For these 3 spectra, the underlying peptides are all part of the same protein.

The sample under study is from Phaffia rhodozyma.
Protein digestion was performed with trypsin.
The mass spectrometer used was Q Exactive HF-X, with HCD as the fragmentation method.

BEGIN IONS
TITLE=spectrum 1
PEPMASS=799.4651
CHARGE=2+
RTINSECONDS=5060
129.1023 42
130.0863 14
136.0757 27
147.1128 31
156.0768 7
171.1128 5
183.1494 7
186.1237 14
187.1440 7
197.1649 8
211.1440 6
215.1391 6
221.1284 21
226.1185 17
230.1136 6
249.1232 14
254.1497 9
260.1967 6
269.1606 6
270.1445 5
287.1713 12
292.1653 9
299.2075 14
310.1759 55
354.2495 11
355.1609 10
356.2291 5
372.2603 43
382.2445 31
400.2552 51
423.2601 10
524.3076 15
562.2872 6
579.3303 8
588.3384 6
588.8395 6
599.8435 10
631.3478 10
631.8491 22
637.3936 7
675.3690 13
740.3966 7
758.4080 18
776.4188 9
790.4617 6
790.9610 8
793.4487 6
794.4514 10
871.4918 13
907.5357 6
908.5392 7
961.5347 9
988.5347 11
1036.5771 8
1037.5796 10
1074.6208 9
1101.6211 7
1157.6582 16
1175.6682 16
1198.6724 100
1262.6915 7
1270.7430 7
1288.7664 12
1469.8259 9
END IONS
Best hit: KGTIPLSTYLTIYK [99%]
Explained peaks: 129.1023 = y1-H2O, 130.0863 = y1-NH3, 136.0757 = imm(Y), 147.1128 = y1, 183.1494 = internal IP-CO, 186.1237 = b2, 187.1440 = internal TI-CO, 211.1440 = internal IP, 215.1391 = internal TI, 269.1606 = b3-H2O, 270.1445 = b3-NH3, 287.1713 = b3, 292.1653 = y2-H2O, 310.1759 = y2, 372.2603 = a4, 382.2445 = b4-H2O, 400.2552 = b4, 423.2601 = y3, 524.3076 = y4, 562.2872 = internal PLSTY, 579.3303 = b11-H2O²⁺, 588.3384 = b11²⁺, 588.8395 = b11²⁺ M+1, 599.8435 = y10²⁺, 637.3936 = y5, 675.3690 = internal PLSTYL, 790.4617 = parent-H2O²⁺, 790.9610 = parent-H2O²⁺ M+1, 961.5347 = b9, 988.5347 = y8, 1074.6208 = b10, 1101.6211 = y9, 1157.6582 = b11-H2O, 1175.6682 = b11, 1198.6724 = y10, 1270.7430 = b12-H2O, 1469.8259 = y13

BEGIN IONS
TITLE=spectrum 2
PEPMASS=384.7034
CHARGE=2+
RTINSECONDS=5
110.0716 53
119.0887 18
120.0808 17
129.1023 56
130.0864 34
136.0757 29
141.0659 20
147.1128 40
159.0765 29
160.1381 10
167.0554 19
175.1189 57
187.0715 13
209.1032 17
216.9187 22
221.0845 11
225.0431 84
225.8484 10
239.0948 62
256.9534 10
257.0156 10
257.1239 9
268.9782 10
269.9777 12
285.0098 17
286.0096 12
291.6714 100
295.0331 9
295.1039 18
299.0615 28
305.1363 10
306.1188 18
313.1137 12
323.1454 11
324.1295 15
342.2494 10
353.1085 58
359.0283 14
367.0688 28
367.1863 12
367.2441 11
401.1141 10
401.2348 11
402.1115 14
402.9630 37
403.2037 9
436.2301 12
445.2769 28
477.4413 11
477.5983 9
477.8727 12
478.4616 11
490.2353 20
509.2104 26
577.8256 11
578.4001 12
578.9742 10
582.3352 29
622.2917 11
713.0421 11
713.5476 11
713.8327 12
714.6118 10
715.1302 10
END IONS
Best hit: GEHANLK [95%]
Explained peaks: 110.0716 = imm(H), 129.1023 = y1-H2O, 130.0864 = y1-NH3, 147.1128 = y1, 159.0765 = a2, 187.0715 = b2, 291.6714 = y5²⁺, 306.1188 = b3-H2O, 323.1454 = internal HAN, 324.1295 = b3, 436.2301 = internal HANL, 445.2769 = y4, 509.2104 = b5, 582.3352 = y5, 622.2917 = b6

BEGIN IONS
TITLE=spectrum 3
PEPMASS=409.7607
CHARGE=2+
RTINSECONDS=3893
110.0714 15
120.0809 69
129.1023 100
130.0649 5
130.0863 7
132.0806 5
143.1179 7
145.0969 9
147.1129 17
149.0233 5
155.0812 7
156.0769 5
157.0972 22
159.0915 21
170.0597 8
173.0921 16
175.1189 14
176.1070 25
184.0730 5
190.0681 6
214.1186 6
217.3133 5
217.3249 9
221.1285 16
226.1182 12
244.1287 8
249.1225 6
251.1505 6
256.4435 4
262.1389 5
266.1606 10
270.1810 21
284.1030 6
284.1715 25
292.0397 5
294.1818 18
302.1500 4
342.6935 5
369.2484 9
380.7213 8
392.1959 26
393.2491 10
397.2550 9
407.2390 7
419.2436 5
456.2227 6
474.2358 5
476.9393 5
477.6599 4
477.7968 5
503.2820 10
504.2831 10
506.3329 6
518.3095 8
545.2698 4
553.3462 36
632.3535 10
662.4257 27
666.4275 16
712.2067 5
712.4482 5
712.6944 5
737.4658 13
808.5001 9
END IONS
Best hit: GVGVIVFK [99%]
Explained peaks: 120.0809 = imm(F), 129.1023 = a2, 130.0863 = y1-NH3, 147.1129 = y1, 157.0972 = b2, 214.1186 = b3, 270.1810 = internal GVI, 294.1818 = y2, 369.2484 = internal VGVI, 393.2491 = y3, 506.3329 = y4, 662.4257 = y6
Probable co-eluting peptide: FTATAALGVIHK (3+), giving 249.1225 = b2, 284.1715 = y2, 397.2550 = y3, 553.3462 = y5, 666.4275 = y6, 737.4658 = y7, 808.5001 = y8

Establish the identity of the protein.
60s ribosomal protein l21 (A0A0F7SSC6).

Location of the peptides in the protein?
KGTIPLSTYLTIYK (22-35), GVGVIVFK (71-78), GEHANLK (123-129).

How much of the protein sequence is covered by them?
They cover 29 of 160 residues (18%).